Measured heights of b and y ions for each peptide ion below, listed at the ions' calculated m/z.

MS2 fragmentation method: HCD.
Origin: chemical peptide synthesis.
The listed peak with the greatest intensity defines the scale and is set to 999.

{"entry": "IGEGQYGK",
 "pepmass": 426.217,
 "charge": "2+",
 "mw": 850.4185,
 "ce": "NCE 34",
 "mz_values": [147.113, 171.113, 204.134, 367.198, 495.256, 552.278, 681.320, 738.342],
 "intensity_values": [110, 130, 230, 490, 20, 320, 150, 999],
 "ion": ["y_1+", "b_2+", "y_2+", "y_3+", "y_4+", "y_5+", "y_6+", "y_7+"]}

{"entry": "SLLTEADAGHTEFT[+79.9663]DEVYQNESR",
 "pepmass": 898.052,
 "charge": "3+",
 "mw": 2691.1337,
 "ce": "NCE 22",
 "mz_values": [175.119, 201.123, 262.151, 314.207, 398.683, 415.255, 505.237, 633.295, 796.358, 801.399, 834.843, 895.427, 899.364, 948.899, 1024.469, 1039.410, 1074.929, 1189.974, 1225.570, 1246.516],
 "intensity_values": [80, 300, 110, 120, 120, 80, 220, 270, 999, 80, 170, 270, 400, 230, 110, 100, 190, 440, 310, 310],
 "ion": ["y_1+", "b_2+", "y_2+", "b_3+", "y_6++", "b_4+", "y_4+", "y_5+", "y_6+", "b_8+", "b_15++", "y_7+", "b_16++", "b_17++", "y_8+", "y_17++", "y_18++", "y_20++", "b_12+", "y_21++"]}

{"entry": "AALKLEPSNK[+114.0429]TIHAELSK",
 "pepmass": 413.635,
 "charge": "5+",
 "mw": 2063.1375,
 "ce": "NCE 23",
 "mz_values": [143.081, 147.113, 234.145, 256.166, 313.697, 342.687, 347.229, 380.884, 389.556, 399.229, 418.898, 447.909, 449.753, 462.761, 476.271, 480.260, 497.345, 547.309, 560.969, 570.822, 603.667, 626.387, 627.844, 671.360, 684.367, 719.886, 797.452, 840.949],
 "intensity_values": [310, 70, 30, 20, 50, 200, 70, 70, 30, 330, 40, 50, 420, 60, 80, 999, 40, 170, 40, 230, 380, 170, 270, 160, 130, 220, 30, 50],
 "ion": ["b_2+", "y_1+", "y_2+", "b_3+", "b_6++", "y_6++", "y_3+", "y_9+++", "b_10+++", "y_7++", "y_10+++", "y_11+++", "y_8++", "b_9++", "y_4+", "y_12+++", "b_5+", "y_5+", "y_14+++", "y_9++", "y_15+++", "b_6+", "y_10++", "y_11++", "y_6+", "y_12++", "y_7+", "y_14++"]}

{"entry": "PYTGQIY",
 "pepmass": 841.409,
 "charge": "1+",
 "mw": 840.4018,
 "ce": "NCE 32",
 "mz_values": [182.081, 261.123, 295.165, 362.171, 419.193, 423.224, 547.251, 581.293, 660.335],
 "intensity_values": [140, 849, 120, 639, 250, 30, 999, 60, 360],
 "ion": ["y_1+", "b_2+", "y_2+", "b_3+", "b_4+", "y_3+", "b_5+", "y_5+", "b_6+"]}

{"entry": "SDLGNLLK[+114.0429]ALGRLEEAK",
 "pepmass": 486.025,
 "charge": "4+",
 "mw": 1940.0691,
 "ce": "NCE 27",
 "mz_values": [147.113, 203.066, 218.150, 316.150, 347.193, 373.172, 401.725, 410.238, 447.933, 458.267, 478.264, 485.628, 487.215, 493.785, 523.642, 542.649, 580.344, 589.319, 600.299, 614.854, 618.686, 671.396, 676.886, 713.383, 727.938, 784.960, 797.949, 802.442, 813.470, 915.526, 986.563],
 "intensity_values": [60, 440, 230, 50, 30, 10, 150, 190, 140, 190, 10, 150, 80, 669, 130, 460, 799, 10, 150, 999, 90, 679, 20, 20, 300, 210, 10, 20, 539, 20, 20],
 "ion": ["y_1+", "b_2+", "y_2+", "b_3+", "y_3+", "b_4+", "y_7++", "y_10+++", "y_11+++", "y_8++", "b_8++", "y_12+++", "b_5+", "y_9++", "y_13+++", "y_14+++", "y_15+++", "y_5+", "b_6+", "y_10++", "y_16+++", "y_11++", "b_12++", "b_7+", "y_12++", "y_13++", "b_14++", "y_7+", "y_14++", "y_8+", "y_9+"]}

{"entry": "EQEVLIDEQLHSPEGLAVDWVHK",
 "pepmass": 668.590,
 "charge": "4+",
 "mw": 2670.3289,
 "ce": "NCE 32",
 "mz_values": [147.113, 258.108, 284.172, 383.240, 387.151, 392.211, 427.730, 484.272, 486.219, 569.319, 599.304, 625.830, 653.990, 684.346, 691.685, 712.388, 729.380, 737.875, 783.415, 794.418, 824.397, 854.452, 858.447, 980.482, 1024.557, 1037.024, 1093.566, 1250.653, 1337.685],
 "intensity_values": [312, 354, 562, 83, 229, 166, 208, 42, 166, 354, 166, 146, 146, 770, 146, 62, 146, 166, 645, 146, 166, 666, 166, 999, 250, 375, 229, 312, 187],
 "ion": ["y_1+", "b_2+", "y_2+", "y_3+", "b_3+", "y_6++", "y_7++", "y_8++", "b_4+", "y_4+", "b_5+", "y_11++", "y_17+++", "y_5+", "y_18+++", "b_6+", "y_19+++", "y_13++", "y_6+", "y_14++", "b_14++", "y_7+", "y_15++", "y_17++", "y_9+", "y_18++", "y_19++", "y_11+", "y_12+"]}